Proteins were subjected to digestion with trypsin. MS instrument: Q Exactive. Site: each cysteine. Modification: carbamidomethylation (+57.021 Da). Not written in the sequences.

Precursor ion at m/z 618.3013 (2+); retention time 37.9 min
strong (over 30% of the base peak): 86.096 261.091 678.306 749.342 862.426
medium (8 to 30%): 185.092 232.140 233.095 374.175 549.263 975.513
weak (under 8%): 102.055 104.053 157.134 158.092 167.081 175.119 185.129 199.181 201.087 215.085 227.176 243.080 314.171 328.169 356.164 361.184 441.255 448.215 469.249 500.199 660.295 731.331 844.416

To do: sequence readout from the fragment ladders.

Precursor record: m/z 618.3013 | charge 2+ | neutral mass 1234.588 Da.

For the y series, read from the C-terminus and start from water plus a proton (19.018):
y1 175.119: +156.101 = R
y2 232.140: +57.021 = G
y3 361.184: +129.044 = E
y4 448.215: +87.031 = S
y5 549.263: +101.048 = T
y6 678.306: +129.043 = E
y7 749.342: +71.036 = A
y8 862.426: +113.084 = L/I
y9 975.513: +113.087 = L/I
Last y -> MH+ (whole peptide): 260.08 = a gap, perhaps E + M

The b-ion series, read from the N-terminus, with a start of 1.007 (one proton):
b2 261.091: +260.084 = a gap, perhaps E + M
b3 374.175: +113.084 = L/I

Reading, N- to C-terminus: (260.084 Da)LLAETSEGR (unresolved stretches are given as masses). Read L as L or I.

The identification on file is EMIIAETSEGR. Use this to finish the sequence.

EM weighs 260.083, for the gap of 260.084.
Whole peptide: calculated 1234.586 Da, measured 1234.588.

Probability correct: 0.99
Peaks accounted for:
749.34	y7
862.43	y8
261.09	b2
678.31	y6
86.10	imm L/I
233.10	a2
975.51	y9
549.26	y5
232.14	y2
374.18	b3
448.22	y4
356.16	b3-H2O
199.18	int. II-CO
731.33	y7-H2O
243.08	b2-H2O
660.30	y6-H2O
844.42	y8-H2O
175.12	y1
227.18	int. II
185.13	int. IA
102.06	a1
469.25	b4-H2O
201.09	int. AE
361.18	y3
157.13	int. IA-CO
314.17	int. IAE
158.09	y1-NH3
104.05	imm M